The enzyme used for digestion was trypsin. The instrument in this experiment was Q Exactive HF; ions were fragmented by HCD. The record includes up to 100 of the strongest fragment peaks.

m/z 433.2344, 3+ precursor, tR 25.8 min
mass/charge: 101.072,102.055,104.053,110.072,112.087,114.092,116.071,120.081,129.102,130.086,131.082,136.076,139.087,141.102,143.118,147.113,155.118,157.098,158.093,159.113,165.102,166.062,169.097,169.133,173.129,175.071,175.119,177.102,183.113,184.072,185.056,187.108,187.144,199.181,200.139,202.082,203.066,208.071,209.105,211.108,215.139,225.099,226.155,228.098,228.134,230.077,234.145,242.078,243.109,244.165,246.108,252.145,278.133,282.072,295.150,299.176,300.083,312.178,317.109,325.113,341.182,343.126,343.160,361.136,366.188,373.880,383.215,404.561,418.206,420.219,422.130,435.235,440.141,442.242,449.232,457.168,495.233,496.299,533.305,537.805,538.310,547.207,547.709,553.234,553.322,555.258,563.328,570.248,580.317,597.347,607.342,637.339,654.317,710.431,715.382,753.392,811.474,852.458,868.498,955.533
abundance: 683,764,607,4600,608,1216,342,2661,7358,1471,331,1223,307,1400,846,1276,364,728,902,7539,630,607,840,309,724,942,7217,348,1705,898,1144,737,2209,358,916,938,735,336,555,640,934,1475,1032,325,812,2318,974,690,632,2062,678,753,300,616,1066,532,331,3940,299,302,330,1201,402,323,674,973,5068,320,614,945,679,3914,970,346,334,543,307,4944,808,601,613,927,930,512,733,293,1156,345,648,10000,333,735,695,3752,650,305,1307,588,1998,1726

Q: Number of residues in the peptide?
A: 12 residues in total.

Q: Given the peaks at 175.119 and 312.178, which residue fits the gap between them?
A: Measured gap 137.059 versus residue mass 137.059: a match to histidine (H).

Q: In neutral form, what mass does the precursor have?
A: 1296.681 Da [(m/z − 1.00728) × 3].

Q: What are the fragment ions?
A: 175.119 y1 | 312.178 y2 | 383.215 y3 | 496.299 y4 | 597.347 y5 | 299.176 y5²⁺ | 710.431 y6 | 811.474 y7 | 868.498 y8 | 955.533 y9 | 228.134 b2 | 343.160 b3 | 158.093 y1-NH3 | 295.150 y2-NH3 | 366.188 y3-NH3 | 580.317 y5-NH3 | 211.108 b2-NH3 | 570.248 b6-H2O | 200.139 a2 | 228.098 internal SGT-H2O | 246.108 internal SGT | 317.109 internal NDS | 361.136 internal DSGT | 110.072 immonium H | 112.087 immonium R-NH3

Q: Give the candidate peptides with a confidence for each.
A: {"INDSGTITLAHR": "99%"}

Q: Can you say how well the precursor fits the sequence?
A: Theoretical m/z 433.2335; mass error +2.1 ppm.

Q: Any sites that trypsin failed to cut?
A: No, none.

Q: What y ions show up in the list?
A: y1, y2, y3, y4, y5, y6, y7, y8 and y9.

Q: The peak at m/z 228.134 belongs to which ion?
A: What appears at m/z 228.134 is b2, namely the first 2 residues (IN), charge 1+.